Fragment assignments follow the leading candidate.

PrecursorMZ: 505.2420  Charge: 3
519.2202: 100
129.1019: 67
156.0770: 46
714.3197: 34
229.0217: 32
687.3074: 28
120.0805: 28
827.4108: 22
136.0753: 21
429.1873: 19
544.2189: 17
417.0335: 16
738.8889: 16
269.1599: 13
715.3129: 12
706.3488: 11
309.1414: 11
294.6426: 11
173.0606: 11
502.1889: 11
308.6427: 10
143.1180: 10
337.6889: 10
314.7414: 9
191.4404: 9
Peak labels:
  156.08 y1
  269.16 y2
  429.19 y3
  544.22 y4
  714.32 y6
  827.41 y7
  519.22 b4
  308.64 b5++
  687.31 b6
  502.19 b4-NH3
Proposed peptides:
- KEM[Oxidation]NPALGIDC[Carbamidomethyl]LH (0.99)
Precursor error: -1.5 ppm | Bond coverage: 8 of 12 | Protein match: T-complex protein 1 subunit epsilon (CCT5, P48643) | Species: Homo sapiens | Precursor neutral mass: 1512.704 Da

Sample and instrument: The analysed material came from Homo sapiens. Conditions of this sample: material: frontal cortex; clinical group: Alzheimer's disease. For digestion, Lys-N was used. Instrument used: Orbitrap Eclipse. Fragmentation used: HCD.